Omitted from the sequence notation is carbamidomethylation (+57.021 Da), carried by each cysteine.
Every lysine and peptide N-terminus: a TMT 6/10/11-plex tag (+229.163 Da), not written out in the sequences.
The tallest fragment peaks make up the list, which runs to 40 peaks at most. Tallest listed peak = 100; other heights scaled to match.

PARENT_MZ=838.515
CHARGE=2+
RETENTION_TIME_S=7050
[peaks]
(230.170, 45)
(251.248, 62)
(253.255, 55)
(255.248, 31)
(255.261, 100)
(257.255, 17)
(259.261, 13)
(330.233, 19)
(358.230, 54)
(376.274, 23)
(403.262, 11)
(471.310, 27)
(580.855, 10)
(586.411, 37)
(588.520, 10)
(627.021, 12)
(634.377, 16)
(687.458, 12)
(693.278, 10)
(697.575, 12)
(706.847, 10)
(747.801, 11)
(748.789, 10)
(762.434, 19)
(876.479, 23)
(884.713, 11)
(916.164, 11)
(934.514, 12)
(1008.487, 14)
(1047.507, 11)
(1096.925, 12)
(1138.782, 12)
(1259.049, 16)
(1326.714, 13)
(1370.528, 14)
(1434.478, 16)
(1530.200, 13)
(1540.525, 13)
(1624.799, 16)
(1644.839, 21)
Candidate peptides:
1. QIYQNITPLK (prob. 99%)
Modifications: only the fixed ones
Elemental formula: C72[13C]8H132N16[15N]2O20
Calculated mass: 1675.0074 Da
Cleavages seen: 8 of 9
Protein: protein-tyrosine-phosphatase (MGAL_10B073962, A0A8B6CWI5)
Species: Mytilus galloprovincialis
Neutral mass: 1675.015 Da
Residues the ladder does not order: P8-L9
Assigned peaks:
230.170,intact tag
330.233,a1
358.230,b1
376.274,y1
471.310,b2
586.411,y3
634.377,b3
687.458,y4
762.434,b4
876.479,b5

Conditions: In terms of species, the sample is from Mytilus galloprovincialis. Recorded for this sample: run type: fraction series; material: hemocytes; tmt mix: 5 control and 5 Vibrio splendidus infected pools; fraction: high pH fraction 7. Digestion: trypsin. MS/MS acquired on LTQ Orbitrap Elite.